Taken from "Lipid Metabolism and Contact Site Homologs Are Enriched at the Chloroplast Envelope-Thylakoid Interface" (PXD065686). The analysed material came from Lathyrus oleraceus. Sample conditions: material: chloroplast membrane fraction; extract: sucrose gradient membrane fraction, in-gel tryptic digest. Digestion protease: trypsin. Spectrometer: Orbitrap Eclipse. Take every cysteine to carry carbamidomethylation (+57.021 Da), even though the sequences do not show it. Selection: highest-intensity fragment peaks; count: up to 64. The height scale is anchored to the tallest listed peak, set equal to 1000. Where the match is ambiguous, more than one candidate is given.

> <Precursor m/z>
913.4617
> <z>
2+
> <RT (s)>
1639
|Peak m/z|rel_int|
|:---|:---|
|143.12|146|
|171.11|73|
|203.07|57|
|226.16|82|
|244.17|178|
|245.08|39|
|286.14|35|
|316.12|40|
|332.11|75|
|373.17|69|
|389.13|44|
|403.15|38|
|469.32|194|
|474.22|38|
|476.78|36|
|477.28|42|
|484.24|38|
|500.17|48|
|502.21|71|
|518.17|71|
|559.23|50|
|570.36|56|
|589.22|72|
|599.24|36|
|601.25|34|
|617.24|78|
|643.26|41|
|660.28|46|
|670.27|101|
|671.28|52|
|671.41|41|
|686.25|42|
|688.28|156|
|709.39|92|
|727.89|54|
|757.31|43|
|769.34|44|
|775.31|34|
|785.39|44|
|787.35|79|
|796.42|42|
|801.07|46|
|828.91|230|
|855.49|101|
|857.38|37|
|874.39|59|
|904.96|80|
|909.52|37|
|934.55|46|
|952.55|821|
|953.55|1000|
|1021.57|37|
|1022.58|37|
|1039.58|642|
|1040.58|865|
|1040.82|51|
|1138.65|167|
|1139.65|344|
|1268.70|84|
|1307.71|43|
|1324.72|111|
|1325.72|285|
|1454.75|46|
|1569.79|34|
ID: AVSDEGEVSPPSTTPKPK - 99%
Molecular formula: C78H128N20O30
Theoretical neutral mass: 1824.9105 Da
Explained intensity: 50%
Cleavages seen: 12 of 17
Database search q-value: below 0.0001
Precursor neutral mass: 1824.909 Da
Order taken from the database: A1-V2, S3-D4, P11-S12, P15-K16, P17-K18
Annotation: [(244.17, "y(2)"), (469.32, "y(4)"), (570.36, "y(5)"), (671.41, "y(6)"), (855.49, "y(8)"), (952.55, "y(9)"), (476.78, "y(9)++"), (1039.58, "y(10)"), (1138.65, "y(11)"), (1324.72, "y(13)"), (171.11, "b(2)"), (373.17, "b(4)"), (502.21, "b(5)"), (559.23, "b(6)"), (688.28, "b(7)"), (787.35, "b(8)"), (874.39, "b(9)"), (226.16, "y(2)-H2O"), (934.55, "y(9)-H2O"), (1021.57, "y(10)-H2O"), (670.27, "b(7)-H2O"), (769.34, "b(8)-H2O"), (143.12, "a(2)"), (474.22, "a(5)"), (660.28, "a(7)"), (904.96, "precursor-NH3++"), (203.07, "internal-SD"), (245.08, "internal-DE"), (286.14, "internal-GEV"), (316.12, "internal-EGE"), (332.11, "internal-SDE"), (389.13, "internal-SDEG"), (484.24, "internal-PPSTT"), (477.28, "y(9)++ M+1"), (1022.58, "y(10)-H2O M+1")]